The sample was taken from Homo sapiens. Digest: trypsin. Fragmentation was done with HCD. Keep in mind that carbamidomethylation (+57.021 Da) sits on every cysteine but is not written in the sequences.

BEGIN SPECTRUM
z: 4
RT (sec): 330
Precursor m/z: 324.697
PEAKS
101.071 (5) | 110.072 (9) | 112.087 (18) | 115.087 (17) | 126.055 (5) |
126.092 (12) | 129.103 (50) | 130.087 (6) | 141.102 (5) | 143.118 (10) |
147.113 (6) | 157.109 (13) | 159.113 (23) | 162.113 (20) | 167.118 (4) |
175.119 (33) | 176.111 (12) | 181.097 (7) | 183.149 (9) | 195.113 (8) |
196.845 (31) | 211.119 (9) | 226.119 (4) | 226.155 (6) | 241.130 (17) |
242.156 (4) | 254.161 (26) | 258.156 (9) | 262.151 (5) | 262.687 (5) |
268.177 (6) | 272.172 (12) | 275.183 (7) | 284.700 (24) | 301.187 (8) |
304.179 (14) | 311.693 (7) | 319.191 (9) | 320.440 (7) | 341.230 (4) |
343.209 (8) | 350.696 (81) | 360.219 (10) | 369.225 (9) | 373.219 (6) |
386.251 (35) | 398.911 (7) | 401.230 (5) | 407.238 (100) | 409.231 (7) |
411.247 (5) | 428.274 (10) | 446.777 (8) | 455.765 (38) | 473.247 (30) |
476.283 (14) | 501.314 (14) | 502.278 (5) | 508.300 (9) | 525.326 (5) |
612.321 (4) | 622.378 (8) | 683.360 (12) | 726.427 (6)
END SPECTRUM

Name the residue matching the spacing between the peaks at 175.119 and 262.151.
A difference of 87.032 is observed; it matches serine (S), residue mass 87.032.

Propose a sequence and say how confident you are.
1. TRKPLARPNSR	almost certain, 99%

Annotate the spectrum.
112.087 R-NH3 immonium
157.109 y1-H2O
175.119 y1
226.155 KP internal
241.130 b2-NH3
242.156 b4^2
254.161 RP internal
258.156 b2
262.151 y2
275.183 b7^3
304.179 y8^3
320.440 precursor-NH3^4
341.230 LAR internal
350.696 y6^2
369.225 b3-NH3
386.251 b3
398.911 y10^3
407.238 y7^2
455.765 y8^2
473.247 y4
612.321 y5-NH3
683.360 y6-NH3

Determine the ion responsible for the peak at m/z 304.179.
Identity of m/z 304.179: y8^3 - the last 8 residues (PLARPNSR), charge 3+.

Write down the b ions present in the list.
b2, b3, b4 and b7.